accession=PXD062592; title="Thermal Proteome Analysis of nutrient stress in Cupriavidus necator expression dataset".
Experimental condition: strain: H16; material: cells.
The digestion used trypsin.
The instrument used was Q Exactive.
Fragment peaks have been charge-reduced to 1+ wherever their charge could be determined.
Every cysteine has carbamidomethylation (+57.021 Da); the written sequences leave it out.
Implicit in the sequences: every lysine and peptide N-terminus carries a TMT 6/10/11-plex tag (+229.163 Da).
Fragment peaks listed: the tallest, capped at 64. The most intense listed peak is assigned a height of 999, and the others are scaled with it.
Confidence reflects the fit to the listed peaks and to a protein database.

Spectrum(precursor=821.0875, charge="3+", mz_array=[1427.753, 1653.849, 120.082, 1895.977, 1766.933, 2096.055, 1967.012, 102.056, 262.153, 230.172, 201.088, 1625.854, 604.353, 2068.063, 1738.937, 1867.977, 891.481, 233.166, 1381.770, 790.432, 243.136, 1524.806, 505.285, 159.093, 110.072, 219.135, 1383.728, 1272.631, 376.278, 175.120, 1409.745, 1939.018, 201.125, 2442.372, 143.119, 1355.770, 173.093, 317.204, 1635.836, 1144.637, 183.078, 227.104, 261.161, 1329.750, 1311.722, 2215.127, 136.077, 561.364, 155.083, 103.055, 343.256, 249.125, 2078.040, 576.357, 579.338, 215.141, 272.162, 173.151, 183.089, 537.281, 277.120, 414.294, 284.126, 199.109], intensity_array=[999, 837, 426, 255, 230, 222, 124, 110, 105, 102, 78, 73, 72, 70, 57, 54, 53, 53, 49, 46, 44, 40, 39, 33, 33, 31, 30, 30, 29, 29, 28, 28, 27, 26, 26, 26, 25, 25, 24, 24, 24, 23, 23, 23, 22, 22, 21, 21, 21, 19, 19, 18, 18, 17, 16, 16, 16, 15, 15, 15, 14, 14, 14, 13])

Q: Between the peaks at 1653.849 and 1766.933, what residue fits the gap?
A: Subtraction gives 113.084, which matches the residue mass of leucine or isoleucine (L/I) (113.084).

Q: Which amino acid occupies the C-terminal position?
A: Residue: serine (S).

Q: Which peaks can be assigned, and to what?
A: {"y2+ +LS": 219.135, "b1+ +S": 317.204, "b3+ +ST": 505.285, "b4+ +V": 604.353, "b5+ +W": 790.432, "b6+ +T": 891.481, "b8+ +PR": 1144.637, "b11+ +PAD": 1427.753, "b12+ +P": 1524.806, "b13+ +E": 1653.849, "b14+ +L": 1766.933, "b15+ +E": 1895.977, "b16+ +A": 1967.012, "b17+ +E": 2096.055, "y2-H2O+": 201.125, "b11-H2O+": 1409.745, "b13-H2O+": 1635.836, "b17-H2O+": 2078.040, "a4+": 576.357, "a13+": 1625.854, "a14+": 1738.937, "a15+": 1867.977, "a16+": 1939.018, "a17+": 2068.063, "int(EA-CO)": 173.093, "int(EA-H2O)": 183.078, "int(TP)": 199.109, "int(EA)": 201.088, "int(EL-CO)": 215.141, "int(PE)": 227.104, "int(FL-CO)": 233.166, "int(EL)": 243.136, "int(EF-CO)": 249.125, "int(FL)": 261.161, "int(EF)": 277.120, "int(PAD)": 284.126, "int(PRPAD)": 537.281, "imm. E": 102.056, "imm. F": 120.082, "imm. W": 159.093, "whole tag": 230.172}

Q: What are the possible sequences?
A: SSTVWTPRPADPELEAEFLS (confident)

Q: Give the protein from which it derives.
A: Outer membrane protein assembly factor BamC (bamC, Q0KCC5), residues 221 to 240.